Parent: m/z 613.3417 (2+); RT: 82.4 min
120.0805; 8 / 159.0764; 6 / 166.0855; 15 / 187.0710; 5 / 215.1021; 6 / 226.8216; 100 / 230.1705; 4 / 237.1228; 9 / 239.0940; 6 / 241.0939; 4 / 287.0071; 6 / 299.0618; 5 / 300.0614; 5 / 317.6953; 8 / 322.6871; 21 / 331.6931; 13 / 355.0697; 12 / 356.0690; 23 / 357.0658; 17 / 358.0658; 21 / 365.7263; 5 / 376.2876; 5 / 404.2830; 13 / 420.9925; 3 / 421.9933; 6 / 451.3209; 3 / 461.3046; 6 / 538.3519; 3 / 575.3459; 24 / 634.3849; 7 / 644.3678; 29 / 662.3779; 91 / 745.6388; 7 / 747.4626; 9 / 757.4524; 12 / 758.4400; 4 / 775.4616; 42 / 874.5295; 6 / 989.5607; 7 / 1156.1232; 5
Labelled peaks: 166.0855 -> y1; 237.1228 -> y2; 404.2830 -> b1; 461.3046 -> b2; 575.3459 -> b3; 662.3779 -> b4; 775.4616 -> b5; 874.5295 -> b6; 989.5607 -> b7; 644.3678 -> b4-H2O; 757.4524 -> b5-H2O; 758.4400 -> b5-NH3; 376.2876 -> a1; 634.3849 -> a4; 747.4626 -> a5; 159.0764 -> internal-DA-CO; 187.0710 -> internal-DA; 215.1021 -> internal-VD; 120.0805 -> F immonium
Top hit: [+304.2071]-VGNSLVDAF, probability 99%
Mass error: +1.1 ppm
Matched intensity: 52%
Precursor neutral mass: 1224.669 Da
Termini: one end was not made by the enzyme
Stretches of unproven order: none

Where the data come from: The peptides come from proteins digested with trypsin. Instrument | Orbitrap Fusion Lumos.